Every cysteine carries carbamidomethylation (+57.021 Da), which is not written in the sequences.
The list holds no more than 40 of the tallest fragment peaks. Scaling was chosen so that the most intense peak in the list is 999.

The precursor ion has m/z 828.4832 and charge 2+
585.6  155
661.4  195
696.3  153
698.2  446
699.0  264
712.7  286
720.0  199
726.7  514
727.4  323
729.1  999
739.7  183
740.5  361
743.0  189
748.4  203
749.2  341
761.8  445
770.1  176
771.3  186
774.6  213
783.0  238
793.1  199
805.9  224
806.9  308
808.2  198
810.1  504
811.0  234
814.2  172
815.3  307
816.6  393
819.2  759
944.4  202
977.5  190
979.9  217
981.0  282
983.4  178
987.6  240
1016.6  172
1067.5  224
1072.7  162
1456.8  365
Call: AKPETIQTVIEVVTK, about even, 60%
Fragment assignments:
585.6  155 "none"
661.4  195 "none"
696.3  153 "none"
698.2  446 "none"
699.0  264 "none"
712.7  286 "none"
720.0  199 "y13-H2O^2"
726.7  514 "none"
727.4  323 "none"
729.1  999 "y13^2"
739.7  183 "none"
740.5  361 "none"
743.0  189 "none"
748.4  203 "none"
749.2  341 "none"
761.8  445 "none"
770.1  176 "none"
771.3  186 "none"
774.6  213 "none"
783.0  238 "none"
793.1  199 "y14^2"
805.9  224 "none"
806.9  308 "none"
808.2  198 "none"
810.1  504 "none"
811.0  234 "none"
814.2  172 "none"
815.3  307 "none"
816.6  393 "none"
819.2  759 "precursor-H2O^2"
944.4  202 "none"
977.5  190 "none"
979.9  217 "none"
981.0  282 "none"
983.4  178 "none"
987.6  240 "none"
1016.6  172 "y9"
1067.5  224 "none"
1072.7  162 "none"
1456.8  365 "y13"

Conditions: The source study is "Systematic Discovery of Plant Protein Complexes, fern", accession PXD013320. Taxonomy: Ceratopteris richardii. The sample: run type: fraction series; material: frond extract; extract: native extract, size exclusion chromatography. Enzyme: trypsin. Instrument | Orbitrap Fusion. MS2 resolution: low (0.5 m/z tolerance).